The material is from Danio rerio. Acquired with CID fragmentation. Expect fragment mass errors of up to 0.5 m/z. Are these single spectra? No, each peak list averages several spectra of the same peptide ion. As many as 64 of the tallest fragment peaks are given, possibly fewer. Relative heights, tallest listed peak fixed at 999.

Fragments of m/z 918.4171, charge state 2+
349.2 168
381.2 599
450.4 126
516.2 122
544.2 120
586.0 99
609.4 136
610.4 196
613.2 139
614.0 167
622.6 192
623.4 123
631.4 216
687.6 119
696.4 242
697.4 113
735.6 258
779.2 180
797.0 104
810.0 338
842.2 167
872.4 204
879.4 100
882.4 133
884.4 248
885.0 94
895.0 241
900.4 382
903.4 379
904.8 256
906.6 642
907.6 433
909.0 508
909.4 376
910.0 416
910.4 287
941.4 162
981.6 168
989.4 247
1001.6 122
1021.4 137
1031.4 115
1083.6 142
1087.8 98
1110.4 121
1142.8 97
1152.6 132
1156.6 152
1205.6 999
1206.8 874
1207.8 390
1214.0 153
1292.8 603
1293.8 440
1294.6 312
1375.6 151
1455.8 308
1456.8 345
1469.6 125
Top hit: C(cam)GYYSPSDPLSFISSR (confidence 99%)
Modified residues: carbamidomethylation on C1; Formula: C81H118N20O27S; Matched intensity: 43%; Cleavages seen: 8 of 15
Peaks accounted for: 349.2 y3, 609.4 y5, 696.4 y6, 906.6 y8, 1205.6 y11, 1292.8 y12, 1455.8 y13, 810.0 y14^2+, 381.2 b3, 544.2 b4, 631.4 b5, 613.2 b5-H2O, 516.2 a4, 909.0 precursor-H2O^2+, 697.4 y6 13C, 907.6 y8 13C, 1293.8 y12 13C, 1456.8 y13 13C